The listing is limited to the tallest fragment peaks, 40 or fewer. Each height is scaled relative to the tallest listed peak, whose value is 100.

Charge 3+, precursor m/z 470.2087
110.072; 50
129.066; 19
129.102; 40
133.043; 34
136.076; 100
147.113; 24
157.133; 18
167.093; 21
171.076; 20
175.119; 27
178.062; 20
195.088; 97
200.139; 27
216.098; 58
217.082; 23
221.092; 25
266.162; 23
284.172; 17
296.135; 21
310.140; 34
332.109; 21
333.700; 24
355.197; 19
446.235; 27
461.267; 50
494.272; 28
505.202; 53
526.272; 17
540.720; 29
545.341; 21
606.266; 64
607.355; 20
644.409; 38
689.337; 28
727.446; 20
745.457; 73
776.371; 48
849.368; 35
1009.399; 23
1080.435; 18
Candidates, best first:
1. TNLAC[Carbamidomethyl]C[Carbamidomethyl]YNQHK 0.99
Mods: carbamidomethylation on C5 and carbamidomethylation on C6; Formula: C57H89N19O19S2; Monoisotopic mass: 1407.6024 Da; Error: +1.4 ppm; Bond coverage: 8 of 10; Source protein: L-arabinitol 4-dehydrogenase (A0A0F7SVA9); Precursor neutral mass: 1407.604 Da
Annotated peaks: [(147.113, "y1"), (284.172, "y2"), (526.272, "y4"), (689.337, "y5"), (849.368, "y6"), (1009.399, "y7"), (505.202, "y7^2"), (1080.435, "y8"), (540.720, "y8^2"), (216.098, "b2"), (129.102, "y1-18"), (266.162, "y2-18"), (110.072, "imm H"), (133.043, "imm C(cam)"), (136.076, "imm Y")]

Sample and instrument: The sample was taken from Phaffia rhodozyma. Sample details: strain: CBS 6938; genotype: wild type; material: cells; time: 12 h culture; extract: K-ε-GG ubiquitin remnant peptide enrichment. Enzymatic digestion was performed using trypsin. Instrument: Q Exactive HF-X (fragmentation by HCD).